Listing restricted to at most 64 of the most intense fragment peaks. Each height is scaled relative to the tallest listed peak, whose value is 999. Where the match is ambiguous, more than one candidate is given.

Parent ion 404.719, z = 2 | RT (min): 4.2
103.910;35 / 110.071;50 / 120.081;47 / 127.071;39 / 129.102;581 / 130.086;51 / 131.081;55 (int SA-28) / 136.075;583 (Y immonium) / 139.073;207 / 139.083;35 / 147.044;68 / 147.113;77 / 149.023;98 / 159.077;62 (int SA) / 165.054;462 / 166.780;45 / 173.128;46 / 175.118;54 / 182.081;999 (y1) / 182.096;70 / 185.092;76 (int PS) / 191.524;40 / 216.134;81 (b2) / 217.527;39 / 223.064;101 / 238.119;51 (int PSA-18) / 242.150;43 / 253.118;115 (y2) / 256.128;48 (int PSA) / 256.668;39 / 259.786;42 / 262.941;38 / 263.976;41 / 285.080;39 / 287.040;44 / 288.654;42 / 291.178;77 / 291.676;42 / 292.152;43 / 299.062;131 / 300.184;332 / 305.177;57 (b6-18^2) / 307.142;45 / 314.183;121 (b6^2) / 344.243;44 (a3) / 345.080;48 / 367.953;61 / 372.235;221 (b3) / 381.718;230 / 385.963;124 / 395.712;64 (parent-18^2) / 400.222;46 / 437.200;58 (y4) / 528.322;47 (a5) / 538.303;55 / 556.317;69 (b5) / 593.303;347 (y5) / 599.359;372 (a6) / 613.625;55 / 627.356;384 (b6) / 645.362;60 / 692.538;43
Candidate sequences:
* SKRPSAY, 70%
Observed mass: 807.423 Da

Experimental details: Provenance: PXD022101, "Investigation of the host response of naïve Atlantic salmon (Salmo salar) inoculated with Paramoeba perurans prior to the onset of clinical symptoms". The analysed material came from Salmo salar. Recorded for this sample: material: blood serum. The peptides come from proteins digested with trypsin. The fragmentation method was HCD, and the measurements were made on Q Exactive.